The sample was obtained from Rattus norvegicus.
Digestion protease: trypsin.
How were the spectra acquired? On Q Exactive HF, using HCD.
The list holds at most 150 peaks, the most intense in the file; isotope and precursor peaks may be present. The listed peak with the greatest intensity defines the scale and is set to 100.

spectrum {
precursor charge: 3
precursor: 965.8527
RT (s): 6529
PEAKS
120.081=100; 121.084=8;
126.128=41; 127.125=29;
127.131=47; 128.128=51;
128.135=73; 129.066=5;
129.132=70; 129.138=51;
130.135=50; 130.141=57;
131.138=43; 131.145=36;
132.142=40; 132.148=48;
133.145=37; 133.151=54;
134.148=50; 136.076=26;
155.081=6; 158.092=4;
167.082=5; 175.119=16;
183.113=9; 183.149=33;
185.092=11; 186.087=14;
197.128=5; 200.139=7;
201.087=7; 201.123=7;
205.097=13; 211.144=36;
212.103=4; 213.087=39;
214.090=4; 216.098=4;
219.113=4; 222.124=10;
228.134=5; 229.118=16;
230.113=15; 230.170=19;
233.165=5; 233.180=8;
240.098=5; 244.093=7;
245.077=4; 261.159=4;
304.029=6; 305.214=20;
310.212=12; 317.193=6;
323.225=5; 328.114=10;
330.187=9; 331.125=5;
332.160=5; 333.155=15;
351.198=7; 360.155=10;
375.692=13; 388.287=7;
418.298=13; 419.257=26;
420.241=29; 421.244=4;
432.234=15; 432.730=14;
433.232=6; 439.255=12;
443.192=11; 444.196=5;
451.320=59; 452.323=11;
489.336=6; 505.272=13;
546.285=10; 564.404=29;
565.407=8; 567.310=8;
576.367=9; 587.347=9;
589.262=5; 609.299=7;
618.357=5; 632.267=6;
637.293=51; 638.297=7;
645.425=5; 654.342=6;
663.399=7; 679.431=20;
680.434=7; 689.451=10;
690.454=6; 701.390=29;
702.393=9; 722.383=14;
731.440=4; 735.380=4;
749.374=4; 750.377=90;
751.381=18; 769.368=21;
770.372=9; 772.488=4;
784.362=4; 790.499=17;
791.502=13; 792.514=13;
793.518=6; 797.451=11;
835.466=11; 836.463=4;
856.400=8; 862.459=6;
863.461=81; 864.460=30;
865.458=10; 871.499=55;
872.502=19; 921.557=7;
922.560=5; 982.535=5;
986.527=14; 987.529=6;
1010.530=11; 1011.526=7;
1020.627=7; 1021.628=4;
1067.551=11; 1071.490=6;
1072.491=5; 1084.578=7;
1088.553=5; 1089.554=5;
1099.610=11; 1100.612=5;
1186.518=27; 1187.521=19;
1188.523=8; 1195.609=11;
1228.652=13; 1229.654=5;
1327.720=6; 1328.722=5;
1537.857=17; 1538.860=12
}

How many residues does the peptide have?
Residues: 23.

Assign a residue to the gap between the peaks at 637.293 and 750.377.
It works out to 113.084, which fits leucine or isoleucine (L/I) (residue mass 113.084).

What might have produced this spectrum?
(tmtpro)-DGC(cam)LLFGQVPLVEIDGM(ox)LLTQTR (fairly high, 90%)

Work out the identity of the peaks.
F immonium: 120.081
b4: 750.377
b5: 863.461
tag reporter: 128.135
tag reporter: 129.132
tag reporter: 130.141
y8-CH4SO: 871.499
tag reporter: 133.151
tag reporter: 129.138
tag reporter: 128.128
b3: 637.293
tag reporter: 130.135
tag reporter: 134.148
tag reporter: 132.148
tag reporter: 127.131
tag reporter: 131.138
tag reporter: 126.128
tag reporter: 132.142
tag reporter: 133.145
tag reporter: 131.145
b5 isotope: 864.460
b1: 420.241
tag reporter: 127.125
whole tag: 305.214
y8-CH4SO isotope: 872.502
b4 isotope: 751.381
y14-CH4SO: 1537.857
y1: 175.119
internal FGQ: 333.155
y9-CH4SO: 986.527
a4: 722.383
y11-CH4SO: 1228.652
y4: 505.272
y14-CH4SO isotope: 1538.860
internal PLVE: 439.255
internal VPL: 310.212
b8: 1195.609
b6: 1010.530
y10-CH4SO: 1099.610
b7: 1067.551
a5: 835.466
b5 2nd isotope: 865.458
F immonium isotope: 121.084
b6 isotope: 1011.526
b3 isotope: 638.297
a3: 609.299
y9-CH4SO isotope: 987.529
y12-CH4SO: 1327.720
y11-CH4SO isotope: 1229.654
y5: 618.357
y12-CH4SO isotope: 1328.722
y10-CH4SO isotope: 1100.612
a6: 982.535
y6: 731.440
b1 isotope: 421.244
y1-NH3: 158.092
a5 isotope: 836.463

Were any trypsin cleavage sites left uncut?
None present.

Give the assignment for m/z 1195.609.
At m/z 1195.609 the ion is b8, which denotes the first 8 residues (DGCLLFGQ), charge 1+.

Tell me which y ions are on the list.
y1, y4, y5 and y6.